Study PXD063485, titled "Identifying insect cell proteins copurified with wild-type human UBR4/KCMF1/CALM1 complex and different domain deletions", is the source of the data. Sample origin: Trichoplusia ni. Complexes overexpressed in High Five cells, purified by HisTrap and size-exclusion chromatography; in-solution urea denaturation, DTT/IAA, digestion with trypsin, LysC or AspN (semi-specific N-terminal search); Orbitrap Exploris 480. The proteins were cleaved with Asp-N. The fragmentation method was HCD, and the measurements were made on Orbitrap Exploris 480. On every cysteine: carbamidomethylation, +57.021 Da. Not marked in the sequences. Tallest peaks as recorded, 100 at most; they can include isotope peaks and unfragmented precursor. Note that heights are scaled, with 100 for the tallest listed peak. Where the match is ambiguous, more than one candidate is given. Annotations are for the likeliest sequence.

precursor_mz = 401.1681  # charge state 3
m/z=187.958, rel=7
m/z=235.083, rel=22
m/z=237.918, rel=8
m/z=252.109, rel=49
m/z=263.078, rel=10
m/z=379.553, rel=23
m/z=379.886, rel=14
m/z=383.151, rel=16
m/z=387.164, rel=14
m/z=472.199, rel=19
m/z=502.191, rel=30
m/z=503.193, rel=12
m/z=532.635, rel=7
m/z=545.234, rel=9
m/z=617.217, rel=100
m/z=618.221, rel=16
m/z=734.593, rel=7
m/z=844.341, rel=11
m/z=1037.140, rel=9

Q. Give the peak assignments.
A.
472.199: y4
387.164: b3 +DRD
502.191: b4 +D
617.217: b5 +D
844.341: b7 +IN
252.109: internal NH
383.151: internal NHM
503.193: b4 iso1
618.221: b5 iso1

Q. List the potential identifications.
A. DRDDDINHMA (prob. 99%)

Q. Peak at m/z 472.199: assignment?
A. m/z 472.199: y4, the last 4 residues (NHMA), charge 1+.